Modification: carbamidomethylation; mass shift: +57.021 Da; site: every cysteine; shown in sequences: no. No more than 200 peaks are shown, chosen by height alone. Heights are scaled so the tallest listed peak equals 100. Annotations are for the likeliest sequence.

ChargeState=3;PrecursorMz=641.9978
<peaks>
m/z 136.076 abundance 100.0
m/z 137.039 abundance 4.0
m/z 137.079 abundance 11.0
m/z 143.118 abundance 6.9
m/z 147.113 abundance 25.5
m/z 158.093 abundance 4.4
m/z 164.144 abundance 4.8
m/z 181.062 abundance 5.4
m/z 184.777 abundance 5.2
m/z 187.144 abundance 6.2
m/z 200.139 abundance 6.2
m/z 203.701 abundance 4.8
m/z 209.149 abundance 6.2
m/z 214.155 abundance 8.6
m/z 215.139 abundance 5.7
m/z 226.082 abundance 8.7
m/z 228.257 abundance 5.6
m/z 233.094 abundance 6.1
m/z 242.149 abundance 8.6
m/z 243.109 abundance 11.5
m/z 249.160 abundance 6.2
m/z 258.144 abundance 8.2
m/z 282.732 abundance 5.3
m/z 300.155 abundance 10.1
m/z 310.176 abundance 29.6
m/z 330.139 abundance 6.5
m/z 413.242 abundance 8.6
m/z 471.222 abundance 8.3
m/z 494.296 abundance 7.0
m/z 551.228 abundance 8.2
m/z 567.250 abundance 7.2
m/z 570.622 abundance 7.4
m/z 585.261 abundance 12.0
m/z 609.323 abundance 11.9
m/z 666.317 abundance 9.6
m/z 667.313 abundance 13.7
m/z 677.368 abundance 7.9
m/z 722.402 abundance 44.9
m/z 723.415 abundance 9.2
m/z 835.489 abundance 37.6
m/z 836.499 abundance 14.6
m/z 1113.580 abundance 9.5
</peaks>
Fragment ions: 147.113 is y1, 310.176 is y2, 494.296 is y4, 609.323 is y5, 722.402 is y6, 835.489 is y7, 243.109 is b2, 330.139 is b3, 585.261 is b6, 226.082 is b2-NH3, 567.250 is b6-H2O, 666.317 is b7-H2O, 258.144 is int. TGV, 300.155 is int. LDA, 413.242 is int. LLDA, 136.076 is Y immonium, 137.079 is Y immonium 13C, 723.415 is y6 13C, 836.499 is y7 13C
First choice: QNSPTGVQNYLLDAIYK (very high)
PTMs: none; Calculated monoisotopic mass: 1922.9738 Da; Share of listed intensity explained: 71%; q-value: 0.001; From protein: TonB-dependent receptor family protein (F7218_04630, A0A7K1P0Z6); Observed mass: 1922.972 Da

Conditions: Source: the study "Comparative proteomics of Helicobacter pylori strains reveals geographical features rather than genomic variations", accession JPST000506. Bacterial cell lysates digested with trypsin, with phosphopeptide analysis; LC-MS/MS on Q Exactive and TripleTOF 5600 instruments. The proteins underwent trypsin digestion.